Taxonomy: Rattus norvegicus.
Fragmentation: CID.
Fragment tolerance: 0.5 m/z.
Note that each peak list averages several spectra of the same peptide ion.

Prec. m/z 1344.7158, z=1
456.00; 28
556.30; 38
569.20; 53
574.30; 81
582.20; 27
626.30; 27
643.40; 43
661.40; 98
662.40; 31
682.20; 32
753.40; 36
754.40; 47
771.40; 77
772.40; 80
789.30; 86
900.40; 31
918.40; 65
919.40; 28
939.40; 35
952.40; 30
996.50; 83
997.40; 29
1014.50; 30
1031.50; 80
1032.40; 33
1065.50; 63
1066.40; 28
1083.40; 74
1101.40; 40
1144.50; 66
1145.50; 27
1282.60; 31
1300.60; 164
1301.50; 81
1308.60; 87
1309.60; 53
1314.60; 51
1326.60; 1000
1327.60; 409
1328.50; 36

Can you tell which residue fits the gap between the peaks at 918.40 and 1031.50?
The step is 113.10; leucine or isoleucine (L/I) has residue mass 113.08 and matches it.

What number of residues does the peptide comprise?
The peptide has 12 residues.

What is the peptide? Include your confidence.
TVIIEQSWGSPK, 99%

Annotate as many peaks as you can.
* 574.30 = y5
* 661.40 = y6
* 789.30 = y7
* 918.40 = y8
* 1031.50 = y9
* 772.40 = y7-NH3
* 753.40 = b7-H2O
* 996.50 = b9-H2O
* 1326.60 = precursor-H2O
* 662.40 = y6 isotope
* 919.40 = y8 isotope
* 997.40 = b9-H2O isotope
* 1032.40 = y9 isotope

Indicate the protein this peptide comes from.
60 kDa heat shock protein, mitochondrial (Hspd1, P63039), residues 61 to 72.

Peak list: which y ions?
y5, y6, y7, y8 and y9.

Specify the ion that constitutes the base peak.
m/z 1326.60 is precursor-H2O: the whole peptide after loss of water.